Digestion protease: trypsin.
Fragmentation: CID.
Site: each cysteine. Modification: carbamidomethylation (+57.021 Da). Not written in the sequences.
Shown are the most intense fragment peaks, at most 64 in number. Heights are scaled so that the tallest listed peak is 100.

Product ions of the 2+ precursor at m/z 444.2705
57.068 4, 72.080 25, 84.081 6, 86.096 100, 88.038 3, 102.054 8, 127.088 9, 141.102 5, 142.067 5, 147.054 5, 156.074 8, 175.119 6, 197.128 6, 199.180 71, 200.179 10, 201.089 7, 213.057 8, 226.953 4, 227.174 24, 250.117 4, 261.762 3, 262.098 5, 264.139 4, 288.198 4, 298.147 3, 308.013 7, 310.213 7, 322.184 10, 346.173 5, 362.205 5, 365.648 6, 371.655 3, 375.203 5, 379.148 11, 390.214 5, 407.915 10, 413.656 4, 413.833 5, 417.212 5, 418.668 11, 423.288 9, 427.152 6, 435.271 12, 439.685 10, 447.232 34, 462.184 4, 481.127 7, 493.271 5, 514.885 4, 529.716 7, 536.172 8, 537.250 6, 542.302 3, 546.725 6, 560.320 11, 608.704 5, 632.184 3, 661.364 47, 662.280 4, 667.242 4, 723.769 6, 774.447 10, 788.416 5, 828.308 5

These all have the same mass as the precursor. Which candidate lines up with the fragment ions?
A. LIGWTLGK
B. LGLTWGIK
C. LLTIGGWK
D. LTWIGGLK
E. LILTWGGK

Answer: C
Matched b and y ions by option: 3 for A, 1 for B, 6 for C, 1 for D and 4 for E.

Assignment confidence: 99%
Peak assignments:
390.214,y3
447.232,y4
560.320,y5
661.364,y6
774.447,y7
227.174,b2
322.184,y6-H2O^2+
310.213,b3-H2O
199.180,a2
84.081,K-NH3 immonium
86.096,L/I immonium